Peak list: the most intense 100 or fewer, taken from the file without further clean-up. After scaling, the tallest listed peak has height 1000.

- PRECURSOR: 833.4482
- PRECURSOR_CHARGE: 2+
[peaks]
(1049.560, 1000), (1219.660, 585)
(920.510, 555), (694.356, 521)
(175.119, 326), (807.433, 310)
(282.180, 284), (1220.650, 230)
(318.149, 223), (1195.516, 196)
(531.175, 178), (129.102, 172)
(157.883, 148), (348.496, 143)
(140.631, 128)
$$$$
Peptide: VSLM[+15.9949]GLEILSAFVDR, 0.90
Mods: oxidation on M4 | Formula: C74H124N18O23S | Theoretical neutral mass: 1664.8807 Da | Explained intensity: 76% | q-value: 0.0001 | Protein match: Isoform 3 of CLIP-associating protein 2 (CLASP2, O75122-3) | Residues: 66-80 | Neutral mass: 1664.882 Da
Ions assigned: y9 1049.56, y11 1219.66, y8 920.51, y6 694.36, y1 175.12, y7 807.43, b3-H2O 282.18, int. LM[+15.9949]G 318.15

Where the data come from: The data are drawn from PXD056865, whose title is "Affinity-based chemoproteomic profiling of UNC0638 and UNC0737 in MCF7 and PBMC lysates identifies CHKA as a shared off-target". Organism(s): Homo sapiens. Recorded for this sample: strain: MCF7; material: whole cell lysate; extract: affinity pull-down on immobilised UNC0965 (biotinylated UNC0638). Enzymatic digestion was performed using trypsin. Tandem mass spectra were obtained on Q Exactive. Peaks come from MaxQuant's processed lists, in which most multiply charged fragments are given as 1+.